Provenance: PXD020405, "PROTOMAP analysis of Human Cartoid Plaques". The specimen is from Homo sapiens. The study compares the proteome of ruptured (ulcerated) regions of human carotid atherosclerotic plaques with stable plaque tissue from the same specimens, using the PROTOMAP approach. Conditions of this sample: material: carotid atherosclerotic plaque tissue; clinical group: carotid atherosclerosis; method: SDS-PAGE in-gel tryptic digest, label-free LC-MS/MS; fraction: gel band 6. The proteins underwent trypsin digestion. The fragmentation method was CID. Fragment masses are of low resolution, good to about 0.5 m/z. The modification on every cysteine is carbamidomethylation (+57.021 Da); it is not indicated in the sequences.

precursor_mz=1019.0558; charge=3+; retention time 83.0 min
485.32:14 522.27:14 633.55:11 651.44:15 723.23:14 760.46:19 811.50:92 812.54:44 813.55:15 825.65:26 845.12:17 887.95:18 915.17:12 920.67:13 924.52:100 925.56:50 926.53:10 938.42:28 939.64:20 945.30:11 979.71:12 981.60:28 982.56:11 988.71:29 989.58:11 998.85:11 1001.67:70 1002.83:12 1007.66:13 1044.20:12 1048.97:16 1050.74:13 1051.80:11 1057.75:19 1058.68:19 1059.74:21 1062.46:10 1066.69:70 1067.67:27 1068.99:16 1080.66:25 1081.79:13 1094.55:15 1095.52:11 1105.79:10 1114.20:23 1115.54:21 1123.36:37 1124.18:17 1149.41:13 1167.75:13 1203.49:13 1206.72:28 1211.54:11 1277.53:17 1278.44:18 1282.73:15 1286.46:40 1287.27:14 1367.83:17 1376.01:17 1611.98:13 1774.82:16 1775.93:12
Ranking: no confident match